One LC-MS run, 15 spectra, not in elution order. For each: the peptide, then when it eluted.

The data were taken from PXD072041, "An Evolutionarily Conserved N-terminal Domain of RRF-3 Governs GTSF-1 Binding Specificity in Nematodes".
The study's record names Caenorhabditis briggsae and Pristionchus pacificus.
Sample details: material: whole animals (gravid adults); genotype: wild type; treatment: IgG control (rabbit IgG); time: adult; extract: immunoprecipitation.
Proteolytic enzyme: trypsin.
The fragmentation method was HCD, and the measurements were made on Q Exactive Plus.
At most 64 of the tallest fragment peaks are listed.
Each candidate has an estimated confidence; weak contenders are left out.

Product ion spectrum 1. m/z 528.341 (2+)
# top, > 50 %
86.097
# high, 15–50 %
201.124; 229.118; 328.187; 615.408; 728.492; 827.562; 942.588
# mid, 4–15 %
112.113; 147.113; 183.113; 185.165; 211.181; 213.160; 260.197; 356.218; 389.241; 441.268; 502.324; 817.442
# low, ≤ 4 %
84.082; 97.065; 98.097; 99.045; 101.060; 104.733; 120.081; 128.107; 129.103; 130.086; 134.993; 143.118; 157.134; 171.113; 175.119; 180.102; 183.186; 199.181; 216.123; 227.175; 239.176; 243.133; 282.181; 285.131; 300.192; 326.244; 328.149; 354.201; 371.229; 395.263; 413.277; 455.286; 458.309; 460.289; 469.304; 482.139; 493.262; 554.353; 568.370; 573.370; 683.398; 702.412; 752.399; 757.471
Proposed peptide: IDVLLLELK
Chance of being right: 0.99
Could also be: n/a
Fragment ions: imm. K-NH3 84.08, imm. L/I 86.10, y1-H2O 129.10, y1-NH3 130.09, y1 147.11, int. VL-CO 185.17, int. LL-CO 199.18, a2 201.12, int. VL 213.16, int. LL 227.18, b2 229.12, int. LE 243.13, y2 260.20, a3 300.19, int. VLL 326.24, b3 328.19, int. LLE 356.22, y3-H2O 371.23, y3 389.24, a4 413.28, b4 441.27, int. LLLE 469.30, y4 502.32, b5 554.35, y5 615.41, y6 728.49, y7 827.56, y8 942.59
RT (min): 88.0

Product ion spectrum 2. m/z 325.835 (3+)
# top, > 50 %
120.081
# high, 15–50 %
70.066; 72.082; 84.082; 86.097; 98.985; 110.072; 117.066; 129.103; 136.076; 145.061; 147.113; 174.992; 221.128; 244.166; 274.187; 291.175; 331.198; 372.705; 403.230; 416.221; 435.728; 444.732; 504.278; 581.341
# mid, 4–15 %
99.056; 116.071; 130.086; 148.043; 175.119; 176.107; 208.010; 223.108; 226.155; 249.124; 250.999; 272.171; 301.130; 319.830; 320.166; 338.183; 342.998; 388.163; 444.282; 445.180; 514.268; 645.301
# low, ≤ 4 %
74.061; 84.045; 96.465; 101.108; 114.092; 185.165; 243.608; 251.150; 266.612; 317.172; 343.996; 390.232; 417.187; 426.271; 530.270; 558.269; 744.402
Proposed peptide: SGSYHLSPK
Chance of being right: 0.99
Could also be: n/a
Fragment ions: imm. P 70.07, y1++ 74.06, imm. K-NH3 84.08, imm. L/I 86.10, imm. K 101.11, imm. H 110.07, a2 117.07, y1-H2O 129.10, y1-NH3 130.09, imm. Y 136.08, b2 145.06, y1 147.11, y2-H2O 226.16, y2 244.17, int. HL 251.15, b5++ 266.61, y5++ 291.18, int. YH 301.13, prec-H2O+++ 319.83, prec-H2O+++ M+1 320.17, y3 331.20, int. HLS 338.18, y6++ 372.71, int. SYH 388.16, y7++ 416.22, y4-H2O 426.27, y8-H2O++ 435.73, y4 444.28, y8++ 444.73, int. GSYH 445.18, y5 581.34, b6 645.30, y6 744.40
RT (min): 22.8

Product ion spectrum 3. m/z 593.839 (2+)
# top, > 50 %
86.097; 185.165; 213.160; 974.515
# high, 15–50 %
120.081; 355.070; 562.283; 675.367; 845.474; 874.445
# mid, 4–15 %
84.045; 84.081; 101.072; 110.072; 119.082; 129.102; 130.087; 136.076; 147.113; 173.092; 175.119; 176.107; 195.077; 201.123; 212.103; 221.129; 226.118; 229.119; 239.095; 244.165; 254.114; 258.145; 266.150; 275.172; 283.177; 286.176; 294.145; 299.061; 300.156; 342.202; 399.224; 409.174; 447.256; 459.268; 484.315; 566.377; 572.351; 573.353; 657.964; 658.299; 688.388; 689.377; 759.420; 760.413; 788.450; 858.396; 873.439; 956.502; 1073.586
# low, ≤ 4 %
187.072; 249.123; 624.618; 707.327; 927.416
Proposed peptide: IVEGILDTAQK
Chance of being right: 0.99
Could also be: n/a
Fragment ions: imm. E-H2O 84.05, imm. K-NH3 84.08, imm. L/I 86.10, imm. Q 101.07, y1-H2O 129.10, y1-NH3 130.09, y1 147.11, int. TA 173.09, a2 185.17, int. EG 187.07, int. VE-CO 201.12, b2 213.16, int. VE 229.12, y2-NH3 258.15, y2 275.17, int. EGI 300.16, b3 342.20, b4 399.22, y4 447.26, y5 562.28, y6 675.37, y7 788.45, y8 845.47, y9-H2O 956.50, y9 974.52, y10 1073.59
RT (min): 62.9

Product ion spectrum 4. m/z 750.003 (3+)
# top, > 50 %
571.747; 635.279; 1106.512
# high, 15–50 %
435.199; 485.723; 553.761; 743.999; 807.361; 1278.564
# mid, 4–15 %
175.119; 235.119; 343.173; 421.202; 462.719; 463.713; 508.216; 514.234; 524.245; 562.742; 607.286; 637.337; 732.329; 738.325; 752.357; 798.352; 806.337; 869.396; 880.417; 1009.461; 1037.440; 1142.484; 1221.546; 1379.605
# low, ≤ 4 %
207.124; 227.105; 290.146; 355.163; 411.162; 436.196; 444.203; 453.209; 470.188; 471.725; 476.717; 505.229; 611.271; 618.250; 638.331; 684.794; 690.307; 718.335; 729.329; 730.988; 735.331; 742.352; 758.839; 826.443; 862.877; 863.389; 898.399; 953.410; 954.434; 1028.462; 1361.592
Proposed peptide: RADYEPHTGDPEQDLAYDR
Chance of being right: 0.99
Could also be: n/a
Fragment ions: y1 175.12, int. PH-CO 207.12, y3++ 227.11, int. PH 235.12, y2 290.15, b3 343.17, int. PEQ 355.16, int. HTGD 411.16, b7++ 435.20, y3 453.21, int. DPEQ 470.19, b8-H2O++ 476.72, b8++ 485.72, y8++ 505.23, int. PHTGD 508.22, b9++ 514.23, y4 524.25, y9++ 553.76, b10-H2O++ 562.74, b10++ 571.75, a5 607.29, y10++ 611.27, b5-NH3 618.25, b5 635.28, y5 637.34, b12++ 684.79, y12++ 690.31, b6 732.33, y6-NH3 735.33, prec-H2O+++ 744.00, y6 752.36, y13++ 758.84, y14-H2O++ 798.35, b14++ 806.34, y14++ 807.36, b15++ 862.88, y7-NH3 863.39, b7 869.40, y7 880.42, b16++ 898.40, y16++ 953.41, y8 1009.46, b18++ 1037.44, y9 1106.51, b10 1142.48, y10 1221.55, y11 1278.56, y12-H2O 1361.59, y12 1379.61
RT (min): 51.9

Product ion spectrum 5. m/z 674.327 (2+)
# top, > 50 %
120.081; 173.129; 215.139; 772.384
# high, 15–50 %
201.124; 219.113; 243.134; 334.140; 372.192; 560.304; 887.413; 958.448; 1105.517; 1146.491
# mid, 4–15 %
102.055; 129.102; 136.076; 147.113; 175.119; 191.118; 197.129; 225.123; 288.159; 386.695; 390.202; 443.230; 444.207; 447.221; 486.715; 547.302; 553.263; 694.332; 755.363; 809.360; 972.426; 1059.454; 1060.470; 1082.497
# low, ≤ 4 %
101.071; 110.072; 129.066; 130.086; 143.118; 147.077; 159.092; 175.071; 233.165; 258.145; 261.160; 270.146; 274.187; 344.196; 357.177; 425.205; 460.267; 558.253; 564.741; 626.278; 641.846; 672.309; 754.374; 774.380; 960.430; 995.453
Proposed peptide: EIFADPDLGNEK
Chance of being right: 0.99
Could also be: n/a
Fragment ions: a1 102.06, imm. F 120.08, y1-H2O 129.10, y1-NH3 130.09, y1 147.11, int. FA-CO 191.12, a2 215.14, int. FA 219.11, b2-H2O 225.12, int. IF-CO 233.17, b2 243.13, y2-H2O 258.15, int. IF 261.16, int. FAD 334.14, b3-H2O 372.19, y7++ 386.70, b3 390.20, b4-H2O 443.23, y8++ 444.21, y4 447.22, y10++ 553.26, b5-H2O 558.25, y5 560.30, int. PDLGNE 626.28, y7-H2O 754.37, y7-NH3 755.36, y7 772.38, y8 887.41, b9 958.45, y10 1105.52
RT (min): 68.5

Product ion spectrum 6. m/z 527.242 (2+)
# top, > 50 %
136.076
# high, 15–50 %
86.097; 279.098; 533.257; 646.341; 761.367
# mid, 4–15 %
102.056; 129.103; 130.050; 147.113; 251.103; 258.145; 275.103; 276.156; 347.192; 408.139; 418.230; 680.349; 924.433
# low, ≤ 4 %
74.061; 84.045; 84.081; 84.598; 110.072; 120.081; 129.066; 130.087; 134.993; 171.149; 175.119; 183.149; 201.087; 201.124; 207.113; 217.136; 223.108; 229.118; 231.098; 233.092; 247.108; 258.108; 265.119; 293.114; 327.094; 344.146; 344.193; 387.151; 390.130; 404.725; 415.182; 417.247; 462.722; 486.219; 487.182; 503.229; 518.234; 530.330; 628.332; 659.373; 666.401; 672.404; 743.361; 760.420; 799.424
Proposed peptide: (ac)-SYDLDAAEK
Chance of being right: 0.99
Could also be: n/a
Fragment ions: imm. E-H2O 84.05, imm. K-NH3 84.08, imm. L/I 86.10, a1 102.06, y1-H2O 129.10, b1 130.05, y1-NH3 130.09, imm. Y 136.08, y1 147.11, int. AE 201.09, int. DL-CO 201.12, int. DL 229.12, int. YD-CO 251.10, int. DAA 258.11, y2-H2O 258.15, a2 265.12, b2-H2O 275.10, y2 276.16, int. YD 279.10, b2 293.11, int. DLD 344.15, y3 347.19, int. DAAE 387.15, b3-H2O 390.13, b3 408.14, int. DLDA 415.18, y4 418.23, y8++ 462.72, prec-H2O++ 518.23, y5 533.26, y6-H2O 628.33, y6 646.34, y7-H2O 743.36, y7 761.37, y8 924.43
Another precursor seems to contribute: EYTEILER (2+), giving y1 175.12, y3 417.25, y4 530.33, y5 659.37, y6 760.42
RT (min): 58.1

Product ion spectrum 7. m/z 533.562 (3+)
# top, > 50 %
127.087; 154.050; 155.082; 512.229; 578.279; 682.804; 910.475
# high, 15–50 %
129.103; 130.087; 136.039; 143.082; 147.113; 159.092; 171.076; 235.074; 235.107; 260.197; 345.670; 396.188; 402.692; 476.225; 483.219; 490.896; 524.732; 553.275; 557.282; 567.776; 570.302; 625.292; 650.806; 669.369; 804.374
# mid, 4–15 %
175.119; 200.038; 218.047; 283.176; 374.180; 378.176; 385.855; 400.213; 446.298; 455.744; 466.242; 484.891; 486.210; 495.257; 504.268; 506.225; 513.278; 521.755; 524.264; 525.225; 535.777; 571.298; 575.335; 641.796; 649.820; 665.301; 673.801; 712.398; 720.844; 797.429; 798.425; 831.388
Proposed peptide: SM(ox)DDSSTM(ox)HESVLK
Chance of being right: 0.99
Could also be: n/a
Fragment ions: y1-H2O 129.10, y1-NH3 130.09, y1 147.11, b2-CH4SO 171.08, b2 235.07, y2 260.20, y4 446.30, prec-CH4SO+++ 512.23, y9++ 524.26, y10-CH4SO++ 535.78, y10++ 567.78, y5 575.34, y11++ 625.29, y12-CH4SO++ 650.81, y12-H2O++ 673.80, y12++ 682.80, y6 712.40
RT (min): 26.8

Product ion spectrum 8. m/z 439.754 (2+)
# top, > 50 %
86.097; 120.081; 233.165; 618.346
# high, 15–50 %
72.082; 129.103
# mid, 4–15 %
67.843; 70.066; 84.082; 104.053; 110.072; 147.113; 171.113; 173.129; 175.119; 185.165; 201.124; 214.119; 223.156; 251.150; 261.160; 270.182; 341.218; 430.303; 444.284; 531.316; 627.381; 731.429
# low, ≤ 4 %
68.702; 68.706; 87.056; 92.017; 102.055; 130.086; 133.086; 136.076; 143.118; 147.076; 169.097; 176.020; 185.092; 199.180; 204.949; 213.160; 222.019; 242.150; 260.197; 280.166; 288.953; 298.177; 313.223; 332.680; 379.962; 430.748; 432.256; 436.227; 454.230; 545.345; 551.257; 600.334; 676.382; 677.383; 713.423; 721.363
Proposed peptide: FLSSPSLK
Chance of being right: 0.99
Could also be: n/a
Fragment ions: imm. P 70.07, imm. K-NH3 84.08, imm. L/I 86.10, imm. F 120.08, y1-H2O 129.10, y1-NH3 130.09, y1 147.11, int. LS-CO 173.13, int. SP 185.09, int. LS 201.12, a2 233.17, y2 260.20, b2 261.16, int. PSL-H2O 280.17, int. PSL 298.18, prec-H2O++ 430.75, y4 444.28, y5 531.32, y6-H2O 600.33, y6 618.35, y7-H2O 713.42, y7 731.43
RT (min): 54.5

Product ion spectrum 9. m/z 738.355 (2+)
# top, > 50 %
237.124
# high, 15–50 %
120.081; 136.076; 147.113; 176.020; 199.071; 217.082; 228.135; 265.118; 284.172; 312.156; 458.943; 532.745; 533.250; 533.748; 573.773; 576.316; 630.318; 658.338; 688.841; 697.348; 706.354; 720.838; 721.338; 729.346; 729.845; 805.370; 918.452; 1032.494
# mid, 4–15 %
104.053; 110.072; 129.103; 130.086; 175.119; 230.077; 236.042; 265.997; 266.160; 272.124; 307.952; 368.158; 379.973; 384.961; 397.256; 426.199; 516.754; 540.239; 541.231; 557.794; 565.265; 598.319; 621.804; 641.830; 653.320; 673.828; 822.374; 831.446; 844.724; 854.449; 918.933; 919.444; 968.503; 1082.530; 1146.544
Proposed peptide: ESLNNLM(ox)NM(ox)LHK
Chance of being right: 0.99
Could also be: n/a
Fragment ions: imm. M 104.05, imm. H 110.07, y1-H2O 129.10, y1-NH3 130.09, y1 147.11, b2-H2O 199.07, b2 217.08, int. LN 228.14, y2-H2O 266.16, y2 284.17, b3-H2O 312.16, y3 397.26, b4-H2O 426.20, y8++ 516.75, b5-H2O 540.24, b5-NH3 541.23, y9-NH3++ 565.27, y9++ 573.77, y10-CH4SO++ 598.32, y10-NH3++ 621.80, y10++ 630.32, y11-CH4SO++ 641.83, b6-H2O 653.32, y5 658.34, y11++ 673.83, prec-CH4SO++ 706.35, prec-H2O++ 729.35, prec-NH3++ 729.85, y6 805.37, y7 918.45, y8-CH4SO 968.50, y8 1032.49, y9 1146.54
RT (min): 54.1

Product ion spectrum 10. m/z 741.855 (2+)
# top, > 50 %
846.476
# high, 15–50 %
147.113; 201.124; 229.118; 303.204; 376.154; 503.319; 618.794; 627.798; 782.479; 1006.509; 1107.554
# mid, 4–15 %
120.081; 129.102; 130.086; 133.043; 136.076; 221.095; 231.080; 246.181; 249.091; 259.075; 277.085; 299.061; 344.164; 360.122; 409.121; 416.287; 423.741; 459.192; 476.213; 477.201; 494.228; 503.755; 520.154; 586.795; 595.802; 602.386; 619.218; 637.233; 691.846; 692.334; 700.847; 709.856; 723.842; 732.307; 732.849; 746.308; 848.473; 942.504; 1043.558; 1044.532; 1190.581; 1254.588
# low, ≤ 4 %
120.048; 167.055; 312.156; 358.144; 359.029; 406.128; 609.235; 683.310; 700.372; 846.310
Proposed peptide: VEM(ox)TC(cam)PM(ox)VSLGVK
Chance of being right: 0.99
Could also be: n/a
Fragment ions: y1-H2O 129.10, y1-NH3 130.09, imm. C(cam) 133.04, y1 147.11, a2 201.12, int. M(ox)T-CO 221.10, b2 229.12, int. M(ox)T-H2O 231.08, y2 246.18, int. M(ox)T 249.09, int. EM(ox)-H2O 259.08, int. EM(ox) 277.09, y3 303.20, b3-CH4SO 312.16, int. PM(ox)V 344.16, b3-H2O 358.14, b3 376.15, int. M(ox)TC(cam) 409.12, y4 416.29, y8++ 423.74, b4-H2O 459.19, b4 477.20, y5 503.32, y9++ 503.76, y11-CH4SO++ 595.80, y6 602.39, a5 609.24, y11-H2O++ 618.79, b5-H2O 619.22, y11++ 627.80, b5 637.23, y12-H2O++ 683.31, prec-CH4SO++ 709.86, prec-H2O++ 732.85, y8-CH4SO 782.48, y8 846.48, y9-CH4SO 942.50, y9 1006.51, y10-CH4SO 1043.56, y10 1107.55, y11 1254.59
RT (min): 57.9

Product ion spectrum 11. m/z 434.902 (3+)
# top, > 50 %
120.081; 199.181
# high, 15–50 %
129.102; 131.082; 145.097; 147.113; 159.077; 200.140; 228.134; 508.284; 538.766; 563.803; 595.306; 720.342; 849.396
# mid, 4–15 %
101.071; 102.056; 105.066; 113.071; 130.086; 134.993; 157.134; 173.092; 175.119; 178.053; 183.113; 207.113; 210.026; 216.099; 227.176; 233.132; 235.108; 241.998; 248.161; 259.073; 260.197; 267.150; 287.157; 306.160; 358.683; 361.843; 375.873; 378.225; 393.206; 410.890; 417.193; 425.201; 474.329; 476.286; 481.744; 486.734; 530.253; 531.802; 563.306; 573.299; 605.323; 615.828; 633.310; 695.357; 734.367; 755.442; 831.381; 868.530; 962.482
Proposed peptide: LINLDEESNKK
Chance of being right: 0.99
Could also be: n/a
Fragment ions: imm. E 102.06, y1-H2O 129.10, y1-NH3 130.09, y1 147.11, a2 199.18, b2 227.18, y6-H2O++ 358.68, y7++ 425.20, y4 476.29, y8++ 481.74, y9-NH3++ 530.25, y9++ 538.77, y10++ 595.31, y5 605.32, y6 734.37, y7-H2O 831.38, y7 849.40, y8 962.48
RT (min): 39.5

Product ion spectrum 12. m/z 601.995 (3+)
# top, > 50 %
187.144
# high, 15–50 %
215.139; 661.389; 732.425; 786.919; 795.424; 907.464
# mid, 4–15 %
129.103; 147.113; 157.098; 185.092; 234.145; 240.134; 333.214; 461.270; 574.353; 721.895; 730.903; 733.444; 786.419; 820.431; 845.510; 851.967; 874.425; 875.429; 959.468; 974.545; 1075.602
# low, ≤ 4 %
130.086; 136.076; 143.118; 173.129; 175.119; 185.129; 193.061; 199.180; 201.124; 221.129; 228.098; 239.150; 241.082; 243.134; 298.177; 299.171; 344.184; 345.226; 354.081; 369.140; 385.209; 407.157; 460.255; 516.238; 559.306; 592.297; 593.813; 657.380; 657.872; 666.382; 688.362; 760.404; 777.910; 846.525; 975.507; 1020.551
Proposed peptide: TLEEQKTELASLQVSK
Chance of being right: 0.99
Could also be: n/a
Fragment ions: y1-H2O 129.10, y1-NH3 130.09, y1 147.11, int. SL-CO 173.13, int. LA 185.13, a2 187.14, int. SL 201.12, b2 215.14, y2 234.15, int. LE 243.13, y3 333.21, b3 344.18, y4 461.27, y5 574.35, y12-H2O++ 657.38, y12-NH3++ 657.87, y6 661.39, y12++ 666.38, y13-H2O++ 721.90, y13++ 730.90, y7 732.43, y14-H2O++ 786.42, y14-H2O++ M+1 786.92, y14++ 795.42, b15-H2O++ 820.43, y8 845.51, y15++ 851.97, b8 959.47, y9 974.55, y10 1075.60
RT (min): 61.1

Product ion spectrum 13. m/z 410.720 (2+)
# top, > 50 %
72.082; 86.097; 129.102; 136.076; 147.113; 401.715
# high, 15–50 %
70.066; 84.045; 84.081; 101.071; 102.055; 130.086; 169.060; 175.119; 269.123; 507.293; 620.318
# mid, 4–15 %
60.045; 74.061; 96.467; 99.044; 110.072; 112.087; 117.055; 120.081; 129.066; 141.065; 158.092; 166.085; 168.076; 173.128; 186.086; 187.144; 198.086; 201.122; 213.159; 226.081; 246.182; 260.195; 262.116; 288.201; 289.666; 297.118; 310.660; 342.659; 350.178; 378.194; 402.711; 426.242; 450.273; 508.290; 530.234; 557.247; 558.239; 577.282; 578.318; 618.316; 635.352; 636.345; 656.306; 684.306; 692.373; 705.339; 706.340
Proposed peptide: QGGAGGFVK
Chance of being right: 0.99
Could also be: n/a
Fragment ions: imm. V 72.08, imm. Q-NH3 84.05, imm. K-NH3 84.08, a1 101.07, imm. F 120.08, int. GA 129.07, y1-H2O 129.10, y1-NH3 130.09, y1 147.11, a2 158.09, b2-H2O 168.08, b2-NH3 169.06, b2 186.09, b3-NH3 226.08, y2 246.18, y6++ 289.67, b4-NH3 297.12, prec-H2O++ 401.72, y4 450.27, y5 507.29, b7-H2O 557.25, y7 635.35, y8 692.37
RT (min): 27.2

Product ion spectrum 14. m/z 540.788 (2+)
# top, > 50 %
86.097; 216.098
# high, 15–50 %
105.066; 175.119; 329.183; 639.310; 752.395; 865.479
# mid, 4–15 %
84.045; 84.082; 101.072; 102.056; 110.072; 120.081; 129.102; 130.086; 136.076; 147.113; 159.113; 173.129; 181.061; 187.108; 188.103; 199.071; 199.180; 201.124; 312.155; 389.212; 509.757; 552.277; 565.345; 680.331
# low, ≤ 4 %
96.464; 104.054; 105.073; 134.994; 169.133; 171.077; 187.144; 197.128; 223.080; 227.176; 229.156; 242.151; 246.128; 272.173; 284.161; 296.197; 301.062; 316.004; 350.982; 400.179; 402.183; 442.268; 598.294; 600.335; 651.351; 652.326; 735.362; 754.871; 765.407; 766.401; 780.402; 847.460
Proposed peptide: SQLLSYVDR
Chance of being right: 0.99
Could also be: n/a
Fragment ions: imm. Q-NH3 84.05, imm. L/I 86.10, imm. Q 101.07, imm. Y 136.08, int. LS-CO 173.13, y1 175.12, a2 188.10, b2-NH3 199.07, int. LL-CO 199.18, int. LS 201.12, b2 216.10, int. LL 227.18, int. QL 242.15, b3-NH3 312.16, b3 329.18, y3 389.21, b4 442.27, y4 552.28, y5 639.31, y6-NH3 735.36, y6 752.40, y7-H2O 847.46, y7 865.48
RT (min): 66.5

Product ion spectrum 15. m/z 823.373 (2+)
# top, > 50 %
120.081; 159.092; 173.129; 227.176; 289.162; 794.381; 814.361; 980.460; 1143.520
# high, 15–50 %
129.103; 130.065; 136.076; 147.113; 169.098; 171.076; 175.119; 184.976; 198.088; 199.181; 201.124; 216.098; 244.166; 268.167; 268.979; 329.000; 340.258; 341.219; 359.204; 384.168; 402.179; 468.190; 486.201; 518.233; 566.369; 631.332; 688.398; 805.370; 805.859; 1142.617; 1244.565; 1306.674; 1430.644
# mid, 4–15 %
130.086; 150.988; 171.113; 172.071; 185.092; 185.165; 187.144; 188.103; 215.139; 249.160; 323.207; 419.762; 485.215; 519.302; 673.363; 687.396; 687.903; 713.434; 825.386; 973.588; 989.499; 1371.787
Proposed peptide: QSWTYWYLNDNR
Chance of being right: 0.99
Could also be: n/a
Fragment ions: imm. Y 136.08, imm. W 159.09, y1 175.12, a2 188.10, b2-H2O 198.09, b2 216.10, y2 289.16, b3-H2O 384.17, b3 402.18, b4-H2O 485.22, b4-NH3 486.20, y4 518.23, y6 794.38, y7 980.46, y8 1143.52, y9 1244.57, y10 1430.64
RT (min): 83.0